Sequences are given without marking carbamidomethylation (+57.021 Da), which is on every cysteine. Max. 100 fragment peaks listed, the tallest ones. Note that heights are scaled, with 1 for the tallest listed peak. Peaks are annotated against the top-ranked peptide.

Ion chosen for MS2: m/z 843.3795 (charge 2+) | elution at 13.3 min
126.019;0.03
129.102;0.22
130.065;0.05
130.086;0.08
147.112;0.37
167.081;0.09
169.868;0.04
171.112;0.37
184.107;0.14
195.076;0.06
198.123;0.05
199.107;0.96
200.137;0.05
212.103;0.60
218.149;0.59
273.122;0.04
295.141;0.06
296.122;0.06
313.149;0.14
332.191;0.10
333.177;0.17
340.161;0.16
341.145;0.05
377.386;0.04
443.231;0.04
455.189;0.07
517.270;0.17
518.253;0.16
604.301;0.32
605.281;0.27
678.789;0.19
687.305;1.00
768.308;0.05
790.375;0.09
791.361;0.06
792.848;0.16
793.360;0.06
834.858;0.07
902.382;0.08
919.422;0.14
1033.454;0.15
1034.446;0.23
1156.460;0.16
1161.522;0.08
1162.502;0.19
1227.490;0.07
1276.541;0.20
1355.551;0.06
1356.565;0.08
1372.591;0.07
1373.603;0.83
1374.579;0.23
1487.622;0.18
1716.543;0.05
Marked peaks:
129.102 → y(1)-H2O+
130.086 → y(1)-NH3+
147.112 → y(1)+
171.112 → a(2)+
184.107 → int(PN-CO)
199.107 → b(2)+
200.137 → y(2)-H2O+
212.103 → int(PN)
218.149 → y(2)+
295.141 → b(3)-H2O+
296.122 → b(3)-NH3+
313.149 → b(3)+
333.177 → y(3)+
340.161 → int(PNQ)
455.189 → int(PNQD)
518.253 → y(5)+
605.281 → y(6)+
678.789 → y(12)-NH3++
687.305 → y(12)++
791.361 → y(7)+
792.848 → y(14)++
834.858 → p-NH3++
902.382 → y(8)-NH3+
919.422 → y(8)+
1034.446 → y(9)+
1162.502 → y(10)+
1276.541 → y(11)+
1356.565 → y(12)-NH3+
1373.603 → y(12)+
1487.622 → y(13)+
Leading candidate: TPNPNQDQWSGQN(deam)AK, good, 85%; alternatively TPNPNQDQ(deam)WSGQNAK, speculative, 5%; alternatively TPNPNQDQWSGQ(deam)NAK, speculative, 5%
PTMs: deamidation on N13; Chemical formula: C70H104N22O27; Share of listed intensity explained: 79%; Taxon: Homo sapiens; Neutral mass: 1684.744 Da; Order not shown by the fragments: G11-Q12

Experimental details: Source species: Homo sapiens. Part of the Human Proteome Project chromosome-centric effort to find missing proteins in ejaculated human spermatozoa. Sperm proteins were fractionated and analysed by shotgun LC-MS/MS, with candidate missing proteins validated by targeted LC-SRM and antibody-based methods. The sample: material: ejaculated spermatozoa. Acquired with HCD fragmentation.